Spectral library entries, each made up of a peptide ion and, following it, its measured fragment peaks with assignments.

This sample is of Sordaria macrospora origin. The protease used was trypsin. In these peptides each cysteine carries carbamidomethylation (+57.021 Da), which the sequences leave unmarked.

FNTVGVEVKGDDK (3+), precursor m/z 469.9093
(110.072, 35)
(116.071, 45)
(120.081, 1000) [imm F]
(129.102, 310) [y1-H2O]
(130.086, 72) [y1-NH3]
(136.076, 192)
(143.081, 43)
(147.113, 115) [y1]
(157.097, 80) [internal VG]
(161.092, 30)
(171.076, 27)
(173.128, 298) [internal TV-CO]
(175.086, 31)
(175.119, 25)
(183.113, 27) [internal TV-H2O]
(188.103, 39) [internal NT-CO]
(198.087, 38) [internal NT-H2O]
(201.123, 78) [internal TV]
(216.098, 57) [internal NT]
(226.119, 24)
(234.123, 31) [a2]
(245.091, 113) [b2-NH3]
(258.145, 44) [internal TVG]
(262.140, 248) [y2]
(269.160, 43)
(270.145, 59)
(286.139, 81) [internal GVE]
(297.156, 43)
(299.139, 53)
(301.152, 33) [internal KGD]
(345.154, 41) [b3-H2O]
(355.163, 30)
(357.213, 28) [internal EVK]
(363.166, 35) [b3]
(373.185, 24)
(385.208, 53) [internal VGVE]
(399.202, 47)
(400.219, 26) [internal VKGD]
(416.179, 34) [y4-H2O]
(417.216, 29)
(433.186, 192)
(453.245, 28)
(529.259, 27)
(542.334, 40)
(544.269, 25) [y5-H2O]
(555.788, 25)
(562.283, 159) [y5]
(622.312, 28)
(644.285, 30)
(661.352, 134) [y6]
(685.355, 107)
(772.382, 147) [y7-H2O]
(784.420, 24)
(790.394, 229) [y7]
(794.412, 26)
(800.380, 58)
(885.470, 30)
(889.463, 51) [y8]
(893.482, 27)
(928.477, 46) [y9-H2O]
(946.483, 867) [y9]
(1045.553, 204) [y10]
(1146.595, 81)
(1242.613, 81)
Conf.: 99%

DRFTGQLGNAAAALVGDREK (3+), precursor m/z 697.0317
(172.071, 50) [internal GN]
(173.128, 124)
(201.123, 63)
(214.119, 45) [internal AAA]
(235.108, 62)
(243.108, 53) [internal GNA]
(285.155, 60) [internal LGN]
(352.190, 57) [y6^2+]
(364.186, 113)
(371.167, 45)
(408.732, 83) [y7^2+]
(432.256, 147) [y3]
(435.224, 73)
(444.252, 72) [y8^2+]
(476.208, 69)
(479.770, 56) [y9^2+]
(495.243, 161) [b9^2+]
(520.250, 47) [b4]
(521.758, 57) [b10-H2O^2+]
(522.248, 68) [b10-NH3^2+]
(530.761, 1000) [b10^2+]
(557.276, 68) [b11-H2O^2+]
(557.765, 91) [b11-NH3^2+]
(566.280, 233) [b11^2+]
(575.278, 61)
(593.285, 73) [b12-NH3^2+]
(601.799, 171) [b12^2+]
(604.305, 717) [y5]
(628.808, 50) [b13-NH3^2+]
(637.318, 129) [b13^2+]
(658.290, 90)
(658.688, 57) [y19^3+]
(685.359, 58) [y6-H2O]
(703.376, 798) [y6]
(705.330, 401) [b6]
(759.404, 66)
(790.423, 50) [a7]
(816.458, 555) [y7]
(818.414, 292) [b7]
(830.442, 59)
(844.367, 299)
(875.433, 279) [b8]
(887.495, 654) [y8]
(901.469, 45)
(957.456, 70)
(958.531, 791) [y9]
(972.472, 64)
(989.477, 278) [b9]
(1015.477, 66)
(1028.494, 49)
(1029.565, 412) [y10]
(1032.524, 66) [a10]
(1060.515, 223) [b10]
(1086.530, 119)
(1100.606, 115) [y11]
(1131.556, 174) [b11]
(1174.594, 56) [a12]
(1192.558, 140)
(1202.588, 123) [b12]
(1245.636, 47) [a13]
(1271.676, 62) [y13]
(1273.628, 299) [b13]
(1386.718, 79) [b14]
(2071.069, 119)
Conf.: 99%

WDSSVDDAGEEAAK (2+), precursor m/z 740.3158
(110.071, 25)
(126.463, 20)
(129.102, 141) [y1-H2O]
(130.065, 328)
(130.086, 54) [y1-NH3]
(132.081, 109)
(136.076, 20)
(147.112, 124) [y1]
(159.091, 759) [imm W]
(170.060, 183)
(175.071, 29) [internal SS]
(175.117, 21)
(187.071, 25) [internal DA]
(196.710, 43)
(202.086, 117)
(214.097, 101)
(218.149, 96) [y2]
(229.095, 41)
(244.164, 32)
(256.129, 48)
(257.092, 45)
(272.087, 52)
(274.117, 64) [a2]
(285.087, 523)
(289.187, 132) [y3]
(301.792, 26)
(302.112, 352) [b2]
(326.112, 65)
(354.108, 153)
(371.151, 40)
(372.117, 73)
(387.150, 27) [internal AGEE]
(389.144, 108) [b3]
(400.217, 30) [y4-H2O]
(413.148, 56)
(418.229, 152) [y4]
(423.130, 48)
(431.149, 27)
(440.158, 75)
(441.140, 89)
(458.170, 91) [b4-H2O]
(459.149, 65)
(512.210, 55)
(530.226, 24)
(540.205, 32)
(547.263, 36) [y5]
(575.239, 23) [b5]
(604.294, 275) [y6]
(675.331, 410) [y7]
(688.244, 36)
(759.273, 22)
(790.359, 354) [y8]
(887.372, 25) [y9-H2O]
(905.386, 1000) [y9]
(918.420, 23)
(934.216, 19)
(1004.448, 360) [y10]
(1091.482, 287) [y11]
(1160.504, 28) [y12-H2O]
(1178.512, 600) [y12]
(1179.485, 42)
(1275.517, 54) [y13-H2O]
(1293.542, 278) [y13]
(1525.296, 24)
Conf.: 99%

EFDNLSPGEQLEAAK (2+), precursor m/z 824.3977
(120.079, 24) [imm F]
(129.103, 17) [y1-H2O]
(130.086, 16) [y1-NH3]
(147.113, 36) [y1]
(200.140, 22) [y2-H2O]
(218.150, 32) [y2]
(228.135, 28) [internal NL]
(230.077, 85) [internal DN]
(231.113, 59)
(249.124, 91) [a2]
(259.108, 57) [b2-H2O]
(277.118, 23) [b2]
(284.123, 26) [internal PGE]
(289.187, 52) [y3]
(298.140, 26)
(315.166, 15) [internal NLS]
(343.161, 26) [internal DNL]
(374.135, 56) [b3-H2O]
(377.145, 37) [internal FDN]
(395.156, 18)
(412.181, 56) [internal PGEQ]
(413.165, 17)
(418.229, 48) [y4]
(443.156, 83)
(460.182, 47)
(461.165, 35)
(470.166, 21)
(471.748, 38) [y9^2+]
(488.177, 78) [b4-H2O]
(489.160, 39) [b4-NH3]
(490.228, 17) [internal FDNL]
(506.189, 37) [b4]
(525.266, 41) [internal PGEQL]
(531.317, 45) [y5]
(556.238, 31)
(574.251, 49)
(591.277, 39) [a5]
(601.262, 125) [b5-H2O]
(602.245, 33) [b5-NH3]
(619.271, 74) [b5]
(643.265, 24)
(653.251, 23)
(654.312, 56) [internal PGEQLE]
(659.369, 34) [y6]
(661.280, 21)
(671.260, 79)
(688.288, 33) [b6-H2O]
(689.280, 45) [b6-NH3]
(706.298, 24) [b6]
(725.347, 57)
(741.342, 16)
(788.412, 15) [y7]
(796.381, 60)
(812.365, 32)
(845.439, 83) [y8]
(883.403, 30)
(924.469, 29) [y9-H2O]
(925.459, 14) [y9-NH3]
(942.489, 1000) [y9]
(1011.508, 43) [y10-H2O]
(1029.522, 615) [y10]
(1142.598, 81) [y11]
(1256.632, 41) [y12]
(1371.679, 50) [y13]
Conf.: 99%

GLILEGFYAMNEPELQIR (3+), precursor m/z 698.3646
(159.089, 18)
(171.113, 194) [b2]
(173.092, 15)
(175.119, 107) [y1]
(183.149, 18)
(185.092, 25)
(197.129, 43)
(198.795, 14)
(203.103, 20)
(215.139, 49) [internal LE-CO]
(226.082, 37)
(227.103, 19) [internal EP]
(227.174, 21) [internal LI]
(231.098, 29)
(235.108, 25) [internal YA]
(238.120, 15)
(239.176, 22)
(242.149, 22) [internal LQ]
(243.133, 28) [internal LE]
(246.089, 18) [internal MN]
(249.160, 20)
(284.197, 183) [b3]
(288.201, 32) [y2]
(300.154, 59) [internal LEG]
(301.844, 19)
(326.169, 42)
(334.138, 16) [internal EGF]
(368.163, 27)
(369.295, 16)
(378.224, 124) [y6^2+]
(385.244, 25)
(408.220, 17)
(413.240, 26) [internal ILEG]
(416.260, 36) [y3]
(439.198, 26) [internal GFYA]
(479.191, 27)
(481.749, 24)
(529.347, 129) [y4]
(548.320, 28)
(548.819, 53)
(550.233, 22)
(558.310, 107)
(597.347, 194)
(658.383, 114) [y5]
(673.344, 26) [y11-H2O^2+]
(730.400, 24) [b7]
(738.413, 25) [y6-NH3]
(755.441, 1000) [y6]
(772.416, 36)
(773.407, 62)
(833.417, 22)
(866.471, 25) [y7-H2O]
(878.412, 25)
(879.434, 23)
(884.480, 174) [y7]
(998.522, 261) [y8]
(1095.617, 218)
(1112.545, 42) [y9-NH3]
(1129.570, 179) [y9]
(1183.569, 32) [y10-NH3]
(1192.677, 851)
(1200.588, 115) [y10]
(1363.654, 30) [y11]
(1615.468, 29)
Conf.: 99%